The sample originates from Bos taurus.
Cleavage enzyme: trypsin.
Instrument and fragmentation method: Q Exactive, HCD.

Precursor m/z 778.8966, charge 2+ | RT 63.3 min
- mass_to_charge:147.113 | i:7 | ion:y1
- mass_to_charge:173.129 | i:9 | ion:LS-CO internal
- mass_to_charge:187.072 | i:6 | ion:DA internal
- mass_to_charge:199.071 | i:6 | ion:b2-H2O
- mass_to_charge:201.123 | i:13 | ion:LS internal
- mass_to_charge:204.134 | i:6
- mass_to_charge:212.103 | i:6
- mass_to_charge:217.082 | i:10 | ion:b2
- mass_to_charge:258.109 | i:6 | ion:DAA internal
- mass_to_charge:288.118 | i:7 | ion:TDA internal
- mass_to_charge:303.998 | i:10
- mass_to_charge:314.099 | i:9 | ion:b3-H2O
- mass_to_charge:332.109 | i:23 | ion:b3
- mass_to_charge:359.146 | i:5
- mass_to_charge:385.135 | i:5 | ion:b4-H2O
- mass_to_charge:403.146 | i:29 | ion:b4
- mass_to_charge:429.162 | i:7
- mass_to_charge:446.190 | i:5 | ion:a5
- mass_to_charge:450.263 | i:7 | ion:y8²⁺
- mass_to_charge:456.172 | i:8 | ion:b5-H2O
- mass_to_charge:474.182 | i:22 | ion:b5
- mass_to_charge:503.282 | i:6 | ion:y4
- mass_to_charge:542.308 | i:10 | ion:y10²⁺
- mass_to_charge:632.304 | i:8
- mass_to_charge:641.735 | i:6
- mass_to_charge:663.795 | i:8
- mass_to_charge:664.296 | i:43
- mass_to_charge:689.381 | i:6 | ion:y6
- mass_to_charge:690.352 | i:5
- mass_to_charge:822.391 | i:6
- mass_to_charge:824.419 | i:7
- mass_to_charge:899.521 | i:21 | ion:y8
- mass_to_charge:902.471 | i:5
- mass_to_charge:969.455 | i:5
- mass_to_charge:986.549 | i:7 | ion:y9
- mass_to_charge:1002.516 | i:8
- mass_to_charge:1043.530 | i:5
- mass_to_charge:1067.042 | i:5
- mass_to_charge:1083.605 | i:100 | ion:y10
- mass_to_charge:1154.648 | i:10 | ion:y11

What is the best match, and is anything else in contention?
DTDAAPSPLSVQDLK - 0.99

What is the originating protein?
SURP and G-patch domain-containing protein 1 (SUGP1, A4FV64), residues 395 to 409.